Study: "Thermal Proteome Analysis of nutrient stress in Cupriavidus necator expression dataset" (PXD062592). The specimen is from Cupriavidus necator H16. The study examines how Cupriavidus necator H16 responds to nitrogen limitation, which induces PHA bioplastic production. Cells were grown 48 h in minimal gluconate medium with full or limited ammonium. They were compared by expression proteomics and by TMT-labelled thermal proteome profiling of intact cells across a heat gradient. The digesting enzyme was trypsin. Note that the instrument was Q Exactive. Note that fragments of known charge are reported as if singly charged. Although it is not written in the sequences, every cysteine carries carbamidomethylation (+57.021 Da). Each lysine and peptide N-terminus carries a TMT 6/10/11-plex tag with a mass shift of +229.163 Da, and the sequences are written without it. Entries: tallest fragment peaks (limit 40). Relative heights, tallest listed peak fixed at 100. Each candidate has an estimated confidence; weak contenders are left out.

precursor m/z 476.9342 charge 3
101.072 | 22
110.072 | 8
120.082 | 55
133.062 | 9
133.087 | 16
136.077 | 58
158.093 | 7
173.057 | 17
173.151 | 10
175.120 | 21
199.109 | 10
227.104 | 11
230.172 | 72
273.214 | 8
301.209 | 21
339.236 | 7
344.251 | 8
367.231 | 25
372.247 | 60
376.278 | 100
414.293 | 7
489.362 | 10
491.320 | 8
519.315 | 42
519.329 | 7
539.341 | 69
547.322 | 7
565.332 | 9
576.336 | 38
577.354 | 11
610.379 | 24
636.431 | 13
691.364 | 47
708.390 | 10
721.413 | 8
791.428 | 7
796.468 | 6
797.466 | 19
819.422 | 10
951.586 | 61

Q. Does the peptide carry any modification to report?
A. None to report.

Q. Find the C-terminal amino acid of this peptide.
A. Lysine [K].

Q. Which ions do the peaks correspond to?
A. 101.072 [Q immonium], 120.082 [F immonium], 136.077 [Y immonium], 173.057 [int. GD], 230.172 [cleaved tag], 273.214 [a1], 301.209 [b1], 344.251 [a2], 372.247 [b2], 376.278 [y1], 491.320 [a3], 519.315 [b3], 539.341 [y2], 576.336 [b4], 610.379 [y3], 691.364 [b5], 721.413 [y4-NH3], 791.428 [a6], 819.422 [b6]

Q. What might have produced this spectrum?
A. AAFGDQAYK
How sure: high

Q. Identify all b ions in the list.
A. b1, b2, b3, b4, b5 and b6.

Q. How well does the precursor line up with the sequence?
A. m/z calculated: 476.9344. Resulting error: -0.5 ppm.

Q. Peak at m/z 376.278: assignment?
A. The ion y1 gives the peak at m/z 376.278; it corresponds to the last residue (K), charge 1+.

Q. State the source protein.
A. 3-oxoacyl-[acyl-carrier-protein] synthase 2 (fabF, Q0K8M3), residues 319 to 327.